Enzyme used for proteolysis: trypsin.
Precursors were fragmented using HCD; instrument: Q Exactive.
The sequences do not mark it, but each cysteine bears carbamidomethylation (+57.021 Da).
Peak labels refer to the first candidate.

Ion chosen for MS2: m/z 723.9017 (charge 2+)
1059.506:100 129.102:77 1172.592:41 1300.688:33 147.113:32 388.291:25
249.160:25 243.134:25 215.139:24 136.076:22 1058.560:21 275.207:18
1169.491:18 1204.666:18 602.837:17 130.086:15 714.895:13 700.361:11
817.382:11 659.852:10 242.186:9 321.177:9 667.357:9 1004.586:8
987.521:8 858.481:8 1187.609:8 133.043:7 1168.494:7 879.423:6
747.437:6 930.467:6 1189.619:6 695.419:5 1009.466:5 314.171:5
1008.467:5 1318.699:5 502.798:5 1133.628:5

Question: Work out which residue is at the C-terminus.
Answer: Lysine [K].

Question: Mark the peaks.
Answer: b9 = 1059.506 | y1-H2O = 129.102 | b10 = 1172.592 | b11 = 1300.688 | y1 = 147.113 | y3 = 388.291 | b2 = 243.134 | a2 = 215.139 | y2 = 275.207 | y10 = 1204.666 | y10²⁺ = 602.837 | y1-NH3 = 130.086 | prec-H2O²⁺ = 714.895 | b6 = 700.361 | int(LK) = 242.186 | y11²⁺ = 667.357 | y8 = 1004.586 | y6 = 747.437 | b3 = 314.171 | y8²⁺ = 502.798 | y9 = 1133.628

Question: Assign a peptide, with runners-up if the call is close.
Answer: LEAQ(deam)TRPFDLKK
P(correct): 0.99

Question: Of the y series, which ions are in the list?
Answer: y1, y2, y3, y6, y8, y9, y10 and y11.

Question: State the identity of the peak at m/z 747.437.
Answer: m/z 747.437 is y6: the last 6 residues (PFDLKK), charge 1+.

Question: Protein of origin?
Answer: Myosin-7 (MYH7, P12883), residues 24 to 35.

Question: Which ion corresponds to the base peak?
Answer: The m/z 1059.506 peak is b9, meaning the first 9 residues (LEAQTRPFD), charge 1+.